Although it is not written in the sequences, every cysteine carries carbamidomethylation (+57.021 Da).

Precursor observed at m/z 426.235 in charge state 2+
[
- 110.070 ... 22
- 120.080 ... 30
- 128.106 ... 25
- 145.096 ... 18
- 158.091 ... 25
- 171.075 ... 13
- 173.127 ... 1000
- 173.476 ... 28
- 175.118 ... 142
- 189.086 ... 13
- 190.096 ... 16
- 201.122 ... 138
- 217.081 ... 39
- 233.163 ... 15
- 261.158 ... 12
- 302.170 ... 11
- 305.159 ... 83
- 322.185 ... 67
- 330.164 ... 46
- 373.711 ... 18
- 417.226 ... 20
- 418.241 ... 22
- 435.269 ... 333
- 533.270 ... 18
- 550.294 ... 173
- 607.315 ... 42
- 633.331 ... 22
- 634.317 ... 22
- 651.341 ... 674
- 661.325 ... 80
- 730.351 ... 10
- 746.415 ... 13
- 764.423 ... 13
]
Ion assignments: [(175.118, "y1 +R"), (322.185, "y2 +F"), (435.269, "y3 +L"), (550.294, "y4 +D"), (651.341, "y5 +T"), (764.423, "y6 +L"), (201.122, "b2 +SL"), (302.170, "b3 +T"), (158.091, "y1-17"), (305.159, "y2-17"), (418.241, "y3-17"), (533.270, "y4-17"), (633.331, "y5-18"), (634.317, "y5-17"), (746.415, "y6-18"), (373.711, "y6-18^2+"), (173.127, "a2"), (417.226, "p-18^2+"), (189.086, "int TD-28"), (217.081, "int TD"), (233.163, "int LF-28"), (261.158, "int LF"), (330.164, "int LTD"), (120.080, "immonium F")]
Top candidate: SLTDLFR - 99%
Modifications: none; Chemical formula: C38H62N10O12; Explained intensity: 92%; Bonds covered: 6 of 6; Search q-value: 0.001; From protein: Sorcin (ROHU_006533, A0A498LG84)

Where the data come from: The analysed material came from Labeo rohita. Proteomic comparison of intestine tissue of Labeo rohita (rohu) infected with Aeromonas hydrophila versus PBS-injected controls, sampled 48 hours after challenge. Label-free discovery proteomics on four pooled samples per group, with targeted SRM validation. Sample details: material: intestine tissue; treatment: vehicle (PBS injection); time: 48 hours post infection. Proteins were subjected to digestion with trypsin. Peptides were fragmented with HCD and the spectra were recorded on Orbitrap Fusion.